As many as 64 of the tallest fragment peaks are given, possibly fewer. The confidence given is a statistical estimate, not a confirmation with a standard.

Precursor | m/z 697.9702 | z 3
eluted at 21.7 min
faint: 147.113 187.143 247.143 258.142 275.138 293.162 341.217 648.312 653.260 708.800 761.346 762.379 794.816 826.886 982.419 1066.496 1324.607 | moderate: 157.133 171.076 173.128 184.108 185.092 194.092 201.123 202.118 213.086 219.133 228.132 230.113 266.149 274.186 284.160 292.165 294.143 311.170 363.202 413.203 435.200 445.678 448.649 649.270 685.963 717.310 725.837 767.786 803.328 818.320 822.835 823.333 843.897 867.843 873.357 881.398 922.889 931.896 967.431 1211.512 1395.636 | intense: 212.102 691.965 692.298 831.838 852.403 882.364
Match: none found

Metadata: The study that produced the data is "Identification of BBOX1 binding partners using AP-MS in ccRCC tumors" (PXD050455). The sample was sourced from Homo sapiens. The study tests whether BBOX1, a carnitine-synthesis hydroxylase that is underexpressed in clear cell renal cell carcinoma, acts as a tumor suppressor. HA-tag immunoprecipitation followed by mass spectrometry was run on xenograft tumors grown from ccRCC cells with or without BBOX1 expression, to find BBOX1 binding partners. Sample details: material: cell-derived xenograft tumor; extract: HA-agarose immunoprecipitate, tryptic digest. The digesting enzyme was trypsin. How were the spectra acquired? On Q Exactive HF, using HCD.